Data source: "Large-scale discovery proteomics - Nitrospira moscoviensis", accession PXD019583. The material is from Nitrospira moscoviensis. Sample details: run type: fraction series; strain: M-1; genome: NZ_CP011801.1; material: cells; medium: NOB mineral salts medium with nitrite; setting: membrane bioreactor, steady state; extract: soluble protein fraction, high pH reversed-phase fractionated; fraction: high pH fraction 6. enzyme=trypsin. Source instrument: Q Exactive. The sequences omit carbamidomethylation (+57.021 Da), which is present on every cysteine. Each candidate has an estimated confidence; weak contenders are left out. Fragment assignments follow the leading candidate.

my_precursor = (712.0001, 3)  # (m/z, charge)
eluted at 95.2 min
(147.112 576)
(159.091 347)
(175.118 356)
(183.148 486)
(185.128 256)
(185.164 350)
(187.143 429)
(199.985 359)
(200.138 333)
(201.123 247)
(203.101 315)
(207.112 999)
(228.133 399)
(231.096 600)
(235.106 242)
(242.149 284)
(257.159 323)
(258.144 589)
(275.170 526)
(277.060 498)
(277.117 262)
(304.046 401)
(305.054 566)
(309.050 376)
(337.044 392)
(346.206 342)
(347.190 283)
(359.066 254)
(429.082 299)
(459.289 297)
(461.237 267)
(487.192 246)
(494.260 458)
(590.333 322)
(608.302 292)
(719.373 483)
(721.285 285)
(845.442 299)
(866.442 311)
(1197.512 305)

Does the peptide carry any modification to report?
No modifications to list.

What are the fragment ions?
147.112: y1+, 275.170: y2+, 459.289: y4+, 590.333: y5+, 719.373: y6+, 866.442: y7+, 235.106: b2+, 721.285: b6+, 1197.512: b10+, 257.159: y2-H2O+, 258.144: y2-NH3+, 207.112: a2+, 487.192: internal GYHE

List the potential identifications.
SFGYHELTFDAFEMALQK 0.99

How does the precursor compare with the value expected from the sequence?
Calculation gives m/z 712.0032, hence an error of -4.3 ppm.

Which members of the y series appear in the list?
y1, y2, y4, y5, y6 and y7.

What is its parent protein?
Light-independent protochlorophyllide reductase subunit B-like C-terminal domain-containing protein (NITMOv2_0362, A0A0K2G763), residues 264 to 281.